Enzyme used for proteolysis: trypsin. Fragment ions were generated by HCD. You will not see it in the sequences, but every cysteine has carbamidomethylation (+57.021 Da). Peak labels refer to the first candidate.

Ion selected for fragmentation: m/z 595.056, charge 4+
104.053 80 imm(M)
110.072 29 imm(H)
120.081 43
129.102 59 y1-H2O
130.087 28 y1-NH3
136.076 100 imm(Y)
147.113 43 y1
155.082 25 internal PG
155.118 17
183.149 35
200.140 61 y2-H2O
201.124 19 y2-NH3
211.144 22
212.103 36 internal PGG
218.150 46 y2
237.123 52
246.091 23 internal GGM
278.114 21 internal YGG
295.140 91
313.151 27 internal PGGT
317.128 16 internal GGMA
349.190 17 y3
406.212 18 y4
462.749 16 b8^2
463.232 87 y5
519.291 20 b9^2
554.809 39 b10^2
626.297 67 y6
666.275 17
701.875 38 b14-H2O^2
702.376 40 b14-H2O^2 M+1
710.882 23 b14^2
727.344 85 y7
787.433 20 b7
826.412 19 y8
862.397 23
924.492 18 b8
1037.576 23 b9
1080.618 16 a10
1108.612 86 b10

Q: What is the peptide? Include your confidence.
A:
* SSTELLRHLAPGGTMVTYGGMAK 0.99

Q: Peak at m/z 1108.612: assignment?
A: At m/z 1108.612 the ion is b10, which denotes the first 10 residues (SSTELLRHLA), charge 1+.